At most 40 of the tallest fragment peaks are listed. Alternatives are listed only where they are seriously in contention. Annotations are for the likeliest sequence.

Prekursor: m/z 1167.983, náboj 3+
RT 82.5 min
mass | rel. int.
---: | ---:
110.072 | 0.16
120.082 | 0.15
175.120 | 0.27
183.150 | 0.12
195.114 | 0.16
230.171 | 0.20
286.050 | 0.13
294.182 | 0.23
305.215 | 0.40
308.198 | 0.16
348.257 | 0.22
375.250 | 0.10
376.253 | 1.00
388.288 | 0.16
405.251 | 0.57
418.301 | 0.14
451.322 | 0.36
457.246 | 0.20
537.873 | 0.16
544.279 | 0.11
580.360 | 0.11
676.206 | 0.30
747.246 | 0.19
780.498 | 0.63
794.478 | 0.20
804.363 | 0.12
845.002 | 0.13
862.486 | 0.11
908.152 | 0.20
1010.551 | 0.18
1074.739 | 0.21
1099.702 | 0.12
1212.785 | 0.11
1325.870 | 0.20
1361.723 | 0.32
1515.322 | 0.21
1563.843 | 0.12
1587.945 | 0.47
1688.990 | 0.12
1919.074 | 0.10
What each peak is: 175.120 = y1+ +R | 1074.739 = y6+ | 537.873 = y6++ | 1587.945 = y11+ | 794.478 = y11++ | 1688.990 = y12+ +T | 845.002 = y12++ | 1919.074 = y14+ +TE | 1361.723 = y21++ | 1515.322 = y24++ +PPL | 1010.551 = y24+++ | 1563.843 = y25++ +P | 376.253 = b1+ +[TMTpro]-A | 780.498 = b5+ | 348.257 = a1+ | 195.114 = PP internal | 294.182 = PPV internal | 308.198 = PPL internal | 405.251 = PPPL internal | 457.246 = PPVY internal | 544.279 = PPVYS internal | 305.215 = intact tag
Interpretation: [TMTpro]-APPPLPPVYSMETETPTAEDIQLLK[TMTpro]R (good, 90%)
PTMs: a TMTpro tag on the N-terminus and a TMTpro tag on K25
Calculated mass: 3500.9086 Da
Intensity explained: 67%
Backbone bonds with an ion: 8 of 25
Protein: Serine/threonine-protein phosphatase 2A 56 kDa regulatory subunit (Ppp2r5d, Q7TNL5)
Protein's organism: Mus musculus
Measured neutral mass: 3500.927 Da
Stretches of unproven order: P3-L5, P6-E12, T13-E14, P16-D20, I21-K25

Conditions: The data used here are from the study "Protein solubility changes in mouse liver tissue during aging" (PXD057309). Sampled organism(s): Mus musculus. Experimental condition: run type: fraction series; material: liver; fraction: 48. Digest: trypsin. Instrument: Orbitrap Exploris 480, HCD.